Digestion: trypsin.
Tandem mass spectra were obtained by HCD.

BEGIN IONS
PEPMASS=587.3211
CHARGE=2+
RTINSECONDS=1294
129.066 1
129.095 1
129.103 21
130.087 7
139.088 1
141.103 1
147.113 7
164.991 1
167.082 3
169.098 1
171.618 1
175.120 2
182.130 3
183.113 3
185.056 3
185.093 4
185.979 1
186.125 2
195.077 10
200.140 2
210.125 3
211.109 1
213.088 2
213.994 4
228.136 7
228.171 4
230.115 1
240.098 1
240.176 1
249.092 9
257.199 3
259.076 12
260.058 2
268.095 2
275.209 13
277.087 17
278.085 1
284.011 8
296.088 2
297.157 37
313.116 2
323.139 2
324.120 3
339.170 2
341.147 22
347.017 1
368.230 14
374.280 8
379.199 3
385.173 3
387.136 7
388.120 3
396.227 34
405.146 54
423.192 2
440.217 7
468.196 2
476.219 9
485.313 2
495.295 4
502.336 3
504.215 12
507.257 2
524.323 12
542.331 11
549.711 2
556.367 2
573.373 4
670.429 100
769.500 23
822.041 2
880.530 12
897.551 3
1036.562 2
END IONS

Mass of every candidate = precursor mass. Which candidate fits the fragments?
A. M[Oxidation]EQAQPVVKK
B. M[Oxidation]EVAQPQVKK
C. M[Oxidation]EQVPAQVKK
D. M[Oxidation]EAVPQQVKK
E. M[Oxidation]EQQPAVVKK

It is C, M[Oxidation]EQVPAQVKK. Matched b and y ion counts: 7 for A, 6 for B, 11 for C, 6 for D and 7 for E.

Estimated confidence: very high, 99%
Annotation: 147.113 = y1, 275.209 = y2, 374.280 = y3, 502.336 = y4, 573.373 = y5, 670.429 = y6, 769.500 = y7, 897.551 = y8, 277.087 = b2, 405.146 = b3, 504.215 = b4, 129.103 = y1-H2O, 130.087 = y1-NH3, 257.199 = y2-H2O, 485.313 = y4-NH3, 880.530 = y8-NH3, 213.088 = b2-CH4SO, 259.076 = b2-H2O, 341.147 = b3-CH4SO, 387.136 = b3-H2O, 388.120 = b3-NH3, 440.217 = b4-CH4SO, 249.092 = a2, 476.219 = a4, 141.103 = int. PA-CO, 169.098 = int. PA, 200.140 = int. QV-CO, 228.136 = int. QV, 228.171 = int. VK, 297.157 = int. PAQ, 396.227 = int. QVPA, 524.323 = int. PAQVK